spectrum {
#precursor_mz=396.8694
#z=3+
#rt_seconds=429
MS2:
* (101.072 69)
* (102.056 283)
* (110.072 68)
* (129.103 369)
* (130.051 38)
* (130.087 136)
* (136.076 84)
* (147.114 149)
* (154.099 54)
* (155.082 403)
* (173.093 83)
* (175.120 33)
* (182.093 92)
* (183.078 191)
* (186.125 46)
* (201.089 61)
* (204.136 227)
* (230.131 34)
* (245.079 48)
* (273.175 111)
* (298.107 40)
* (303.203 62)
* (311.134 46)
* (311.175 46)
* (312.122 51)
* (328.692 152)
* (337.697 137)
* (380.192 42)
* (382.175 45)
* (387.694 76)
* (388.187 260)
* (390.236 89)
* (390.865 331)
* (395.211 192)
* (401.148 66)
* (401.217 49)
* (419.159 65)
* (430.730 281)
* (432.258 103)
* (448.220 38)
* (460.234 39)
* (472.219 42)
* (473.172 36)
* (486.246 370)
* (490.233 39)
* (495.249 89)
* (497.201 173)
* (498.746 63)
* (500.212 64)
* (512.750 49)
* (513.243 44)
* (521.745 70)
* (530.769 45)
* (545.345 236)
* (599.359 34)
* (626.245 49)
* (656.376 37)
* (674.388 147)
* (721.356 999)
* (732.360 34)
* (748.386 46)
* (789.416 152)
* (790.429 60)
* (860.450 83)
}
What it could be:
1. QAEADELREK 0.99
Calculated monoisotopic mass: 1187.5782 Da
Intensity explained: 57%
Bond coverage: 8 of 9
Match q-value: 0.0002
Protein's organism: Acididesulfobacillus acetoxydans
Observed mass: 1187.586 Da
Order not shown by the fragments: R8-E9
Annotated peaks: 147.114 = y1, 432.258 = y3, 545.345 = y4, 273.175 = y4^2, 674.388 = y5, 337.697 = y5^2, 789.416 = y6, 395.211 = y6^2, 860.450 = y7, 430.730 = y7^2, 495.249 = y8^2, 530.769 = y9^2, 521.745 = b9^2, 129.103 = y1-18, 130.087 = y1-17, 656.376 = y5-18, 328.692 = y5-18^2, 486.246 = y8-18^2, 182.093 = b2-18, 183.078 = b2-17, 311.134 = b3-18, 312.122 = b3-17, 382.175 = b4-18, 497.201 = b5-18, 626.245 = b6-18, 448.220 = b8-18^2, 101.072 = a1, 390.865 = precursor-18^3, 173.093 = int(AE-28), 201.089 = int(AE), 245.079 = int(DE), 102.056 = imm E

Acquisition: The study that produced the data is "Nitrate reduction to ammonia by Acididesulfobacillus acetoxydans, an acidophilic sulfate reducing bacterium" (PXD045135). Sample source (organism): Acididesulfobacillus acetoxydans. Experimental condition: strain: DSM 29876; material: cells; medium: anoxic basal medium with glycerol and yeast extract; time: mid-exponential phase; treatment: sulfate as electron acceptor (20 mM sulfate). The peptides result from digestion with trypsin. The peptide ions were fragmented by HCD; the mass spectrometer was Orbitrap Exploris 480.